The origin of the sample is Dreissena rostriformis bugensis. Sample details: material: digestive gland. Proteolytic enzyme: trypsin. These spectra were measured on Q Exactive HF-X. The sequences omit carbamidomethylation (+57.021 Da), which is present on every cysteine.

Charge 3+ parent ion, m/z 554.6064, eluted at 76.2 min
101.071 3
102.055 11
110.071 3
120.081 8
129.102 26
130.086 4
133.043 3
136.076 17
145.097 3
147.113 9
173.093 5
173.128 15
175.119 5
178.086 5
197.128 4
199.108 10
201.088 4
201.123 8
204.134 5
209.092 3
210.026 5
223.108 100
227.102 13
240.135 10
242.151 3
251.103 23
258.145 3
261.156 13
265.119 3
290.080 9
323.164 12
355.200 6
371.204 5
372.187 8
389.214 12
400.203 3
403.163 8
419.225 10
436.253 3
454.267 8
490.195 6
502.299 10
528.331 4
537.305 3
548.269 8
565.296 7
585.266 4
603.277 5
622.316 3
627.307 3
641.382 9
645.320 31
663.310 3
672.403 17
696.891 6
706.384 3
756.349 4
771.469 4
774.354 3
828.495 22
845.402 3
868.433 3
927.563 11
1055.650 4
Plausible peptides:
* TVCEILTAEPEGGSAK (confidence 99%)
Modifications: only the fixed ones | Monoisotopic mass: 1660.7978 Da | Precursor error: -0.3 ppm | Matched intensity: 30% | Bonds covered: 8 of 15 | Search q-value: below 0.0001 | Protein: Ropporin-1-like protein (DPMN_000666, A0A9D4MIF9) | Residues the ladder does not order: T1-V2, C3-E4, L6-T7, A8-E9, G12-A15
Identified fragments: Imm-E = 102.055 | y1-H2O = 129.102 | y1-NH3 = 130.086 | Imm-C(cam) = 133.043 | y1 = 147.113 | y4-NH3²⁺ = 173.093 | a2 = 173.128 | b2 = 201.123 | y7²⁺ = 323.164 | internal-CEI = 403.163 | y5 = 419.225 | b4 = 490.195 | y6 = 548.269 | b5-H2O = 585.266 | b5 = 603.277 | y7-H2O = 627.307 | y7 = 645.320 | y8-H2O = 756.349 | y9 = 845.402
Probably mixed in: SYEPEKVGVGLIQGGK/3 at m/z 554.30, with y2 = 204.134 | b2 = 251.103 | y3 = 261.156 | y4 = 389.214 | y5 = 502.299 | y7 = 672.403 | y8 = 771.469 | y9 = 828.495 | y10 = 927.563 | y11 = 1055.650